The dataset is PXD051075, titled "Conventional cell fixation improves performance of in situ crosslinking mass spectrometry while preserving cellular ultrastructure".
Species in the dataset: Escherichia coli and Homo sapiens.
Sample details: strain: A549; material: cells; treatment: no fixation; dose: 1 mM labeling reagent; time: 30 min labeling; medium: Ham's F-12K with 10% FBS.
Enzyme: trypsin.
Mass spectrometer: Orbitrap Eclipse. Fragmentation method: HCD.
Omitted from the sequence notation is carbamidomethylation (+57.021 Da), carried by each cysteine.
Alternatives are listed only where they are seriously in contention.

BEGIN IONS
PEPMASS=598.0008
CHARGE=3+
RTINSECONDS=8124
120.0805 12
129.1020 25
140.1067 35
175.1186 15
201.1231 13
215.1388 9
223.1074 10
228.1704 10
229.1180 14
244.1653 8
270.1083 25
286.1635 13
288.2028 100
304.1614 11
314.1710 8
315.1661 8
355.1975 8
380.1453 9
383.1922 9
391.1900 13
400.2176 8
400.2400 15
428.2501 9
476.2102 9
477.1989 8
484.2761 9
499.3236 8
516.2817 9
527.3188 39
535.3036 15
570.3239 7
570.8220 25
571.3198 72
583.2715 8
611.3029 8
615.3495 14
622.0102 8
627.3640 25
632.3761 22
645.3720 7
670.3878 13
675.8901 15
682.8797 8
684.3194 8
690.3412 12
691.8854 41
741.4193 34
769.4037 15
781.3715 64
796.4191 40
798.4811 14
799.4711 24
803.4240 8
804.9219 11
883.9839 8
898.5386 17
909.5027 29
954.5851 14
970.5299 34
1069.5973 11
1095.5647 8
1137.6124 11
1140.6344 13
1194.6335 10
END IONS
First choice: SPFK(+56.03)VK(+56.03)VLPTYDASK - likely
Labelled peaks: imm(F) (120.0805), y1-H2O (129.1020), y7^2 (391.1900), b6^2 (400.2400), b4 (516.2817), y5 (583.2715), b5 (615.3495), y6 (684.3194), y7 (781.3715), b6 (799.4711), b7 (898.5386)